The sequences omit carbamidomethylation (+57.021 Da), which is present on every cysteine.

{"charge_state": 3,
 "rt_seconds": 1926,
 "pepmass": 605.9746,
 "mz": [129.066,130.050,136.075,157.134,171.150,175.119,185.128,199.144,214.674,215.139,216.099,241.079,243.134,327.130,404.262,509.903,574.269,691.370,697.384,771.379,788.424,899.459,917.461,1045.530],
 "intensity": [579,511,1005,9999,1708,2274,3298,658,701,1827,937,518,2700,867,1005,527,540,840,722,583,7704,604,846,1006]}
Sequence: AIIEESQGAEPGTETRK (confidence 90%)
PTMs: none
Chemical formula: C75H126N22O30
Calculated monoisotopic mass: 1814.9010 Da
Matched intensity: 76%
Cleavages seen: 6 of 16
Residues whose order the peaks leave open: A1-I2, I3-Q7, G8-A9, G12-E14, T15-K17
Fragment ions: 129.066 (internal-GA); 157.134 (a2); 185.128 (b2); 215.139 (internal-IE-CO); 216.099 (internal-SQ); 243.134 (internal-IE); 404.262 (y3); 691.370 (y6); 771.379 (b7); 788.424 (y7); 899.459 (b9); 917.461 (y8); 1045.530 (y10)

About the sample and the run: The specimen is from Microbacterium sp. LEw-1055. Digestion enzyme: trypsin. Acquisition instrument: Q Exactive HF.